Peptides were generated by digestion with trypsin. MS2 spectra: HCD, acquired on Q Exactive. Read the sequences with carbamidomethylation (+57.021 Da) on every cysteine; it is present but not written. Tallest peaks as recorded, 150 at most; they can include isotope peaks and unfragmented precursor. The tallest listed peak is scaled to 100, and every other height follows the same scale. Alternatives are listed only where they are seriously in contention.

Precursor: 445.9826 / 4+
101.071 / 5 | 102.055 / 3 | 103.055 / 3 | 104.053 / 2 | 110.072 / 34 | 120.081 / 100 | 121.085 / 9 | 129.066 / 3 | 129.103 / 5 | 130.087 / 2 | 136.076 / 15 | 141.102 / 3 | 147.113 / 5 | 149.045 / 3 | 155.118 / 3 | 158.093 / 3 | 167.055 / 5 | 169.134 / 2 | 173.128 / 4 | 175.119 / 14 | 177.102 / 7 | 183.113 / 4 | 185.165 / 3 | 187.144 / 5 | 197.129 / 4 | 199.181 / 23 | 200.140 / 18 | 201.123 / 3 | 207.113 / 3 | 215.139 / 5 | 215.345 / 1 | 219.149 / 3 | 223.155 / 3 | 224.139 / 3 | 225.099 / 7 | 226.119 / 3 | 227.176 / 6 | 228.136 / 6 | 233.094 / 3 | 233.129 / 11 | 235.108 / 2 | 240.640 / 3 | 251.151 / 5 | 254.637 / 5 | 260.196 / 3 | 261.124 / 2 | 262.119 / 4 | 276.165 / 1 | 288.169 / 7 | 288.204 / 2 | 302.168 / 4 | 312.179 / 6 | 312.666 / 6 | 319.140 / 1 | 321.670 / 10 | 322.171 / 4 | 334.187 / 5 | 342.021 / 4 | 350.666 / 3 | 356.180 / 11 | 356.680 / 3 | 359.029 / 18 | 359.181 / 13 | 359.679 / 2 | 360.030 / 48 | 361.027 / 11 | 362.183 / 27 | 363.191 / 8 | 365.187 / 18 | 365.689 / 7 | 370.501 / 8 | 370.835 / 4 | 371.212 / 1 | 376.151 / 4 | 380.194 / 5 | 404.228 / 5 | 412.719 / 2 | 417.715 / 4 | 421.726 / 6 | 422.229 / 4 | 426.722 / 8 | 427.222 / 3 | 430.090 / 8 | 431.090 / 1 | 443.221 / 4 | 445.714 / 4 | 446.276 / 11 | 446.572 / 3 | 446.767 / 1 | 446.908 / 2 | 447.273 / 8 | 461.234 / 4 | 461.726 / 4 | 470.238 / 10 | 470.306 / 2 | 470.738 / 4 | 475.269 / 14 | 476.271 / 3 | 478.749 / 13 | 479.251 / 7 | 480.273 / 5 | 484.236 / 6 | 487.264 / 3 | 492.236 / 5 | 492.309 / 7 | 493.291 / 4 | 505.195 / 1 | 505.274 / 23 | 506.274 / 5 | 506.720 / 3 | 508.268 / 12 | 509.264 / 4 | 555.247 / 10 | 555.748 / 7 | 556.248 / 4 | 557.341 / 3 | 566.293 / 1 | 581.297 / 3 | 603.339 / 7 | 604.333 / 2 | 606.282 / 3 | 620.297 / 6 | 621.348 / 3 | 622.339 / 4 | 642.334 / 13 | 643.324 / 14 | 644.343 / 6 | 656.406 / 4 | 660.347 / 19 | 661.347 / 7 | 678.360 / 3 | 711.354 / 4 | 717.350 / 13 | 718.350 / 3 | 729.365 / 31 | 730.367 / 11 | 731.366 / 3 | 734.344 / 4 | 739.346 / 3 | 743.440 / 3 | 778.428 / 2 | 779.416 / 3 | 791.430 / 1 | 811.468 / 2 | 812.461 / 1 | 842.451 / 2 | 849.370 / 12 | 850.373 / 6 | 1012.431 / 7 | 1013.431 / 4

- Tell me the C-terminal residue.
  That is arginine (R).

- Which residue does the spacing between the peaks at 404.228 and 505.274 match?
  The step is 101.046; threonine (T) has residue mass 101.048 and matches it.

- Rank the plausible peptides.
  ELHIQGFNISHTQTR
Match confidence: almost certain

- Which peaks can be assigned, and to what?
  101.071 is immonium Q; 102.055 is a1; 110.072 is immonium H; 120.081 is immonium F; 121.085 is immonium F M+1; 158.093 is y1-NH3; 173.128 is int(IS-CO); 175.119 is y1; 183.113 is int(IS-H2O); 200.140 is int(NI-CO); 201.123 is int(IS); 215.139 is a2; 223.155 is int(LH-CO); 225.099 is int(SH); 228.136 is int(NI); 251.151 is int(LH); 262.119 is int(FN); 276.165 is y2; 302.168 is b5-H2O²⁺; 312.666 is y5-H2O²⁺; 319.140 is int(GFN); 321.670 is y5²⁺; 322.171 is y5²⁺ M+1; 356.180 is y6-H2O²⁺; 356.680 is y6-H2O²⁺ M+1; 362.183 is b3-H2O; 365.187 is y6²⁺; 365.689 is y6²⁺ M+1; 380.194 is b3; 404.228 is y3; 412.719 is y7-H2O²⁺; 421.726 is y7²⁺; 422.229 is y7²⁺ M+1; 461.234 is b8-H2O²⁺; 461.726 is b8-NH3²⁺; 470.238 is b8²⁺; 470.738 is b8²⁺ M+1; 475.269 is b4-H2O; 476.271 is b4-H2O M+1; 478.749 is y8²⁺; 479.251 is y8²⁺ M+1; 487.264 is y4-H2O; 505.274 is y4; 506.274 is y4 M+1; 642.334 is y5; 660.347 is b6-H2O; 661.347 is b6-H2O M+1; 678.360 is b6; 711.354 is y6-H2O; 729.365 is y6; 730.367 is y6 M+1; 731.366 is y6 M+2; 842.451 is y7

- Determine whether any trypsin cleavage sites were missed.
  No missed cleavages.